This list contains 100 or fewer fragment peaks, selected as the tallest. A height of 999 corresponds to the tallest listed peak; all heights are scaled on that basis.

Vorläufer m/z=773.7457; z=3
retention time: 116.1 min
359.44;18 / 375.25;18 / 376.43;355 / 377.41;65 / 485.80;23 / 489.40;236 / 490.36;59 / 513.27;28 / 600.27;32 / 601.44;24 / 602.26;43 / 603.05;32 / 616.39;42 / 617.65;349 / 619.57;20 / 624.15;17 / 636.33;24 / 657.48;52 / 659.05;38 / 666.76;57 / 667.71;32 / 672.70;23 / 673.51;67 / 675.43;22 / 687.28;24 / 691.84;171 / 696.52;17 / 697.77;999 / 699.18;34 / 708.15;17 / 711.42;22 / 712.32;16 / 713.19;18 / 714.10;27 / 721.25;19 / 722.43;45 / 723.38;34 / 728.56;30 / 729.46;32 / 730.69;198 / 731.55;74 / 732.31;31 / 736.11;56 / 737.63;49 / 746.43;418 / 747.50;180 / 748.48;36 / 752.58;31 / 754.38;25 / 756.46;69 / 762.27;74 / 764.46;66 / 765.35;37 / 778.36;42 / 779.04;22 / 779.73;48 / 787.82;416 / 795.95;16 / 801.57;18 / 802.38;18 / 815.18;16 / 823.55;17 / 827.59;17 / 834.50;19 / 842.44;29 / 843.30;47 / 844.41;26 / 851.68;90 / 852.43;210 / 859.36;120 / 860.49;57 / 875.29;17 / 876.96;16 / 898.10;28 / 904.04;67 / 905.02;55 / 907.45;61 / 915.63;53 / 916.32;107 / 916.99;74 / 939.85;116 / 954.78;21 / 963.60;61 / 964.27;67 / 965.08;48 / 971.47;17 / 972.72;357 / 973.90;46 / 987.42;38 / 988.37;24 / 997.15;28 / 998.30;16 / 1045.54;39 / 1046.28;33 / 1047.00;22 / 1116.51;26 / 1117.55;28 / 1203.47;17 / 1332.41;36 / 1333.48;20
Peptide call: NDPDAGK[TMT6plex]EFEQIEQLK[TMT6plex]
Assignment confidence: near certain
Modifications: a TMT 6/10/11-plex tag on K7 and a TMT 6/10/11-plex tag on K16
Formula: C96[13C]8H165N23[15N]2O34
Monoisotopic mass: 2318.2160 Da
Explained intensity: 61%
Bond coverage: 9 of 15
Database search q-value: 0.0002
Taxon: Mus musculus
Precursor neutral mass: 2318.215 Da
Stretches of unproven order: N1-D2, G6-Q11
Annotated peaks:
697.77: y(14)(3+)
746.43: y(4)
787.82: b(12)(2+)
972.72: b(15)(2+)
376.43: y(1)
617.65: y(3)
489.40: y(2)
730.69: b(11)(2+)
747.50: y(4) 13C
691.84: y(14)-H2O(3+) or y(14)-NH3(3+)
859.36: y(5)
939.85: y(12)(2+)
916.32: b(14)(2+)
851.68: b(13)(2+)
904.04: y(11)(2+)
377.41: y(1) 13C
490.36: y(2) 13C
860.49: y(5) 13C
513.27: b(5)
997.15: y(13)(2+)

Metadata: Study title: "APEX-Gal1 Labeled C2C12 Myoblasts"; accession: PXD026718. Sample source (organism): Mus musculus. Experimental condition: strain: C2C12; material: myoblast cells; treatment: APEX-galectin-1 proximity labeling; extract: streptavidin enrichment of biotinylated proteins. Proteins were proteolysed with trypsin. Spectra were recorded on Orbitrap Fusion using CID fragmentation. Fragment tolerance: 0.5 m/z.